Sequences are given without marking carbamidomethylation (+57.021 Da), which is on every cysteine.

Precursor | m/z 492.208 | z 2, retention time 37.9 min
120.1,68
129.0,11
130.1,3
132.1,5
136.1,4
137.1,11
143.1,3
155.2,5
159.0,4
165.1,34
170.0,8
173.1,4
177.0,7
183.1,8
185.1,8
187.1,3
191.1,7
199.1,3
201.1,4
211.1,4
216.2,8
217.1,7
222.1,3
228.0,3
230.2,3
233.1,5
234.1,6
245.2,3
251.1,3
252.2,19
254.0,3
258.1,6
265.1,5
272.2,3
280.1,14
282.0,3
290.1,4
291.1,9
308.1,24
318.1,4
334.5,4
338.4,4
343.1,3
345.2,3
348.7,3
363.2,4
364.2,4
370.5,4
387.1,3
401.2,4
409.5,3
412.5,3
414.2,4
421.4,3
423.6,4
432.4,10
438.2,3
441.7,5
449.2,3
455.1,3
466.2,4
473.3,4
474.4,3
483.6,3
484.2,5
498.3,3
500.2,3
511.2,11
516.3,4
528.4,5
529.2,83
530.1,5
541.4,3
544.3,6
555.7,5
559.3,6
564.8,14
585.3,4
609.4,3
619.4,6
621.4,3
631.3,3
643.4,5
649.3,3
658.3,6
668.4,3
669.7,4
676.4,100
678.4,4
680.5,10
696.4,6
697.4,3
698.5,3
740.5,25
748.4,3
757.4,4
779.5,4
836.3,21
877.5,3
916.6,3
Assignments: 676.4 = y_5, 529.2 = y_4, 308.1 = b_2, 836.3 = y_6, 280.1 = a_2, 511.2 = y_4-H2O, 291.1 = b_2-NH3, 185.1 = y_1, 658.3 = y_5-H2O, 530.1 = y_4 M+1, 414.2 = y_3-H2O, 290.1 = b_2-H2O, 272.2 = y_2, 455.1 = b_3
Peptide candidates:
  FCFPCSR[Label:13C(6)15N(4)], firm, 99%
PTMs: a heavy SILAC label on R7
Molecular formula: C36[13C]6H60N8[15N]4O11S2
Explained intensity: 37%
Cleavages seen: 5 of 6
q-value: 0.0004
Precursor neutral mass: 982.401 Da

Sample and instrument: The biological material was derived from Homo sapiens. Sample conditions: strain: HEK293 Flp-In T-REx; material: whole cell lysate; medium: SILAC DMEM high glucose with 10% dialyzed FBS; time: 72 h after siRNA transfection; silac mix: TRABD siRNA versus non-targeting siRNA. Protease: trypsin. Peptides were fragmented with HCD and the spectra were recorded on Orbitrap Ascend. Low-resolution MS/MS; allow 0.5 m/z on fragment masses.